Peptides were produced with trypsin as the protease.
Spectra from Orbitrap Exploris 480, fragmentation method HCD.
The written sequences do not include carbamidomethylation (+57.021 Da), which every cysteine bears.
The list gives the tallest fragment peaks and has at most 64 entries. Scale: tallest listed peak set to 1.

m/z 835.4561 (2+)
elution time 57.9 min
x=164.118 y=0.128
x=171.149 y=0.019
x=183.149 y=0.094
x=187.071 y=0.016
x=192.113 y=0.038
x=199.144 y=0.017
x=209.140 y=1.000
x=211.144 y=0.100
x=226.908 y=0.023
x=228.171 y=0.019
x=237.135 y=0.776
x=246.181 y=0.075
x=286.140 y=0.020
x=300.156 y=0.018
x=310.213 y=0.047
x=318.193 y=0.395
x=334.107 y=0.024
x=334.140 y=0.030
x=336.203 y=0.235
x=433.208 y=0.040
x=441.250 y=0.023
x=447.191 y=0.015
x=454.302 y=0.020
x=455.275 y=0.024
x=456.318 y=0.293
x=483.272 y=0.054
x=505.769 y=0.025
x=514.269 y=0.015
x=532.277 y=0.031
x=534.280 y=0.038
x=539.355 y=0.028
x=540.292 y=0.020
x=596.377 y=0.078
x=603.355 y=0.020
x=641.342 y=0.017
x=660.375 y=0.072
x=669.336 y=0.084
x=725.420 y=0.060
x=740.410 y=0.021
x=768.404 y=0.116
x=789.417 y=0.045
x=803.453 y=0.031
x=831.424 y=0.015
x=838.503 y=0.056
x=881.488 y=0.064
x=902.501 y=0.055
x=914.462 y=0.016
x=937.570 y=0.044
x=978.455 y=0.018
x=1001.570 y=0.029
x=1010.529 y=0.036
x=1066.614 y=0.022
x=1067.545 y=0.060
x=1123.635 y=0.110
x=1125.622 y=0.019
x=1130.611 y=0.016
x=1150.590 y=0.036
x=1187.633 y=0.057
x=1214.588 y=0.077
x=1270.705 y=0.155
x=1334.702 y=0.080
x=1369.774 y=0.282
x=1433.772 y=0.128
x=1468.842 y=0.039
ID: HVVFGEVTEGLDVLR 90%
Modified residues: none
Elemental formula: C75H120N20O23
Monoisotopic mass: 1668.8835 Da
Precursor error: +8.5 ppm
Share of listed intensity explained: 58%
Bond coverage: 6 of 14
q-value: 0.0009
Ion assignments: int(VV-CO) = 171.149 | int(GE) = 187.071 | int(VV) = 199.144 | a2 = 209.140 | b2 = 237.135 | int(GEV) = 286.140 | int(EGL) = 300.156 | b3-H2O = 318.193 | int(FGE) = 334.140 | b3 = 336.203 | int(VFGE) = 433.208 | a4 = 455.275 | b4 = 483.272 | b5 = 540.292 | a6 = 641.342 | b6 = 669.336 | a7 = 740.410 | b7 = 768.404 | y8 = 902.501 | y9 = 1001.570 | y10 = 1130.611 | b11-H2O = 1150.590 | y11 = 1187.633 | y12 = 1334.702 | y13 = 1433.772